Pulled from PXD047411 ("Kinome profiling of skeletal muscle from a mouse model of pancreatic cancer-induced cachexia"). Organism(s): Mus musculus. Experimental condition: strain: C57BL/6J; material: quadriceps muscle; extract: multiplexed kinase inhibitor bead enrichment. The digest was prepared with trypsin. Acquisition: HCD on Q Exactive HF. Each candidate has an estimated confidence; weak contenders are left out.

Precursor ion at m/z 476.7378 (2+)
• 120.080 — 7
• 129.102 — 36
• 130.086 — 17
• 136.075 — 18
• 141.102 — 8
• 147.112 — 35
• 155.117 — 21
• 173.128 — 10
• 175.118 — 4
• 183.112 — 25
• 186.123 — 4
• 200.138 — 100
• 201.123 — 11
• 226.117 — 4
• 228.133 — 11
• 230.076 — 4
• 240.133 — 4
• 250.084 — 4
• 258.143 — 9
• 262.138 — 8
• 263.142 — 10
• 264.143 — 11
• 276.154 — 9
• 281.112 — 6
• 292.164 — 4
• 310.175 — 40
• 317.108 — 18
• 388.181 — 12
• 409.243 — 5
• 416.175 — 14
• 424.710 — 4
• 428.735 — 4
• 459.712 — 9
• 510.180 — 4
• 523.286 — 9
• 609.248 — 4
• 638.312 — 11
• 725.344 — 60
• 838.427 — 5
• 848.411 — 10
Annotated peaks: 147.112 y1, 310.175 y2, 409.243 y3, 523.286 y4, 638.312 y5, 725.344 y6, 838.427 y7, 228.133 b2, 129.102 y1-18, 130.086 y1-17, 292.164 y2-18, 200.138 a2, 173.128 int(LS-28), 183.112 int(LS-18), 201.123 int(LS), 230.076 int(DN), 317.108 int(SDN), 416.175 int(SDNV), 136.075 imm(Y)
Best match: NLSDNVYK (high, 99%)
Modifications: none; Calculated mass: 951.4662 Da; Matched intensity: 73%; Cleavages seen: 7 of 7; Protein: Nebulin (Neb, A0A571BF58); Organism: Mus musculus; Observed mass: 951.461 Da; Cleavage: one end was not made by the enzyme; Stretches of unproven order: none